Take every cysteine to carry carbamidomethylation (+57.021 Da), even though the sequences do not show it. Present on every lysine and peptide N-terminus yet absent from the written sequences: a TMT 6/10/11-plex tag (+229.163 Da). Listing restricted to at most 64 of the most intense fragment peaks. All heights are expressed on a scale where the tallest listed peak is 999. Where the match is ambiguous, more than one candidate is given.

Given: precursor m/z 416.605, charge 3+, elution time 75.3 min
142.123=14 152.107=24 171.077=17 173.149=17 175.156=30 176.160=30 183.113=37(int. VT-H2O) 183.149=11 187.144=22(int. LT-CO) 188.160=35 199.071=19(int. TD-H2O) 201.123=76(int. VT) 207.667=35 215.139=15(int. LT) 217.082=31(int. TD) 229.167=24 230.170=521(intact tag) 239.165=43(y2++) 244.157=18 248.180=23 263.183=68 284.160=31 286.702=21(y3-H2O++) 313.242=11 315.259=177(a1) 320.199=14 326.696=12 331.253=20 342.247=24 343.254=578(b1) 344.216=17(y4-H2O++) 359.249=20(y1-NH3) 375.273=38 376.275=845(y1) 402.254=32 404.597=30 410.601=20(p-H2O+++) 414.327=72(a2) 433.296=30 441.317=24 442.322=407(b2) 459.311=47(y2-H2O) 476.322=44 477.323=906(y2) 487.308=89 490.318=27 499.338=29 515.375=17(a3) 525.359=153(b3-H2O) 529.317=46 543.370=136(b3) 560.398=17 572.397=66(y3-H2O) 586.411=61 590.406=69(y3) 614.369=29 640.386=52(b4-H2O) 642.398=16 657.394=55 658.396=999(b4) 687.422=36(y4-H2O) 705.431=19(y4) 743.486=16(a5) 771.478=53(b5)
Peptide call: LVTDLTK
Match probability: 99%
Mods: only the fixed ones; Elemental formula: C51[13C]8H104N10[15N]2O16; Calculated mass: 1246.7902 Da; Intensity explained: 84%; Neutral mass: 1246.793 Da

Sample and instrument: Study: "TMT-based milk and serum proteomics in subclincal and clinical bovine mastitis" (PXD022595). The analysed material came from Bos taurus. Sample conditions: material: serum. Enzyme used for proteolysis: trypsin. Acquired on Q Exactive.